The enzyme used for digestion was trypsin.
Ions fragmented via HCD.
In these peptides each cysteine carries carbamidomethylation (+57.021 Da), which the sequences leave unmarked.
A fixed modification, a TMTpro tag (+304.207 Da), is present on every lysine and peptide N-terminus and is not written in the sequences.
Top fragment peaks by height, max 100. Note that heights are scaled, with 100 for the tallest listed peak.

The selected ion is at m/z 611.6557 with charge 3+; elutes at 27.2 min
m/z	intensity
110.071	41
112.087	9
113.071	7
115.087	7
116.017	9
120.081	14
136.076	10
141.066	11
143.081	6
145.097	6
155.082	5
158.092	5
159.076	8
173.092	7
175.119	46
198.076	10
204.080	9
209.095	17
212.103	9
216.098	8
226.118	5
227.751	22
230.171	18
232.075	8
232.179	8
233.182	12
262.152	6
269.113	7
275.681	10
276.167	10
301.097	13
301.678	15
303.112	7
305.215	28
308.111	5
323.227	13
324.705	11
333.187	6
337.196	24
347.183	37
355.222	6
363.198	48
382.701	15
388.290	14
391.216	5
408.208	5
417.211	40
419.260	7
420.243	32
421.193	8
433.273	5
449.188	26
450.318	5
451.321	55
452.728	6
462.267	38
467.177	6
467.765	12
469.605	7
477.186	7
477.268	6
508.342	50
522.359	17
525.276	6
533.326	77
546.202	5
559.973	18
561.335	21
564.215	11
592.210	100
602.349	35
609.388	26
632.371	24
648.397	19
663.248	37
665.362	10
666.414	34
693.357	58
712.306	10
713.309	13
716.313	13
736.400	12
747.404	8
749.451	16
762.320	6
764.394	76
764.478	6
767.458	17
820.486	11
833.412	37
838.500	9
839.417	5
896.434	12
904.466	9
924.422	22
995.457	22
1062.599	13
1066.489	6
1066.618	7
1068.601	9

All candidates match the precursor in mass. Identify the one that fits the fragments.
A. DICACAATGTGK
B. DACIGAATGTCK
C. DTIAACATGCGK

A (DICACAATGTGK). b and y ions matched in the spectrum: 13 for A, 3 for B and 4 for C.

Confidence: 0.99
Peak labels: b2 (533.326), b4 (764.394), b3 (693.357), y1 (451.321), y2 (508.342), y4 (666.414), b1 (420.243), tag ion (305.215), y3 (609.388), b6 (995.457), b5 (924.422), y4-H2O (648.397), y5 (767.458), y5-H2O (749.451), a4 (736.400), a5 (896.434), y6-H2O (820.486), y4-H2O 2+ (324.705), a3 (665.362), y6 (838.500), GTG internal (216.098), ACA internal (303.112), b7 (1066.489)